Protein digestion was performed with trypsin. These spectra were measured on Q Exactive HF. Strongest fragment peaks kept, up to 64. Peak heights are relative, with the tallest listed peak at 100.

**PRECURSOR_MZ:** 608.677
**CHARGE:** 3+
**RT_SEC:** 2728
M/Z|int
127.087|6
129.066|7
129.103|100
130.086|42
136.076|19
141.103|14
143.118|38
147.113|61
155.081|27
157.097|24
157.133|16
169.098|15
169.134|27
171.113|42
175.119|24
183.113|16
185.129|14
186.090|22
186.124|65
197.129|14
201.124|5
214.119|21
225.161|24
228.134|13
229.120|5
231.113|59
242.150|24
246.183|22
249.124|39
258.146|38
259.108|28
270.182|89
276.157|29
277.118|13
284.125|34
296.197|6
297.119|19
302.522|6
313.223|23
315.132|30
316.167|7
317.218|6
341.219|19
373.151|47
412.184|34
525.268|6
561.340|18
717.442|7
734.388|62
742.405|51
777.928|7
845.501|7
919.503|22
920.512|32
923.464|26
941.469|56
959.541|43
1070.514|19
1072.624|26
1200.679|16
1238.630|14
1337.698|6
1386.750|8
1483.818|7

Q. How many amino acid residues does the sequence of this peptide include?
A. Number of residues: 17.

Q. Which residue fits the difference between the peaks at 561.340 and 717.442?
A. The observed gap, 156.102, agrees with the residue mass of arginine (R), 156.101.

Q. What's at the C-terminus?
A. Lysine (K)

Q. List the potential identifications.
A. VGIAPGEQINQRPFAVK (prob. 0.99)

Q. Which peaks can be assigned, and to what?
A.
- 129.103: a2
- 130.086: y1-NH3
- 147.113: y1
- 157.097: b2
- 242.150: internal GIA
- 246.183: y2
- 270.182: b3
- 284.125: internal PGE
- 297.119: internal GEQ-H2O
- 313.223: a4
- 315.132: internal GEQ
- 316.167: internal PFA
- 317.218: y3
- 341.219: b4
- 412.184: internal PGEQ
- 525.268: internal PGEQI
- 561.340: y5
- 717.442: y6
- 734.388: b8-H2O
- 742.405: y13 2+
- 777.928: y14 2+
- 845.501: y7
- 959.541: y8
- 1072.624: y9
- 1200.679: y10
- 1386.750: y12
- 1483.818: y13

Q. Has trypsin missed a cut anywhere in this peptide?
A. No, none.

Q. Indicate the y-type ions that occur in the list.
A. y1, y2, y3, y5, y6, y7, y8, y9, y10, y12, y13 and y14.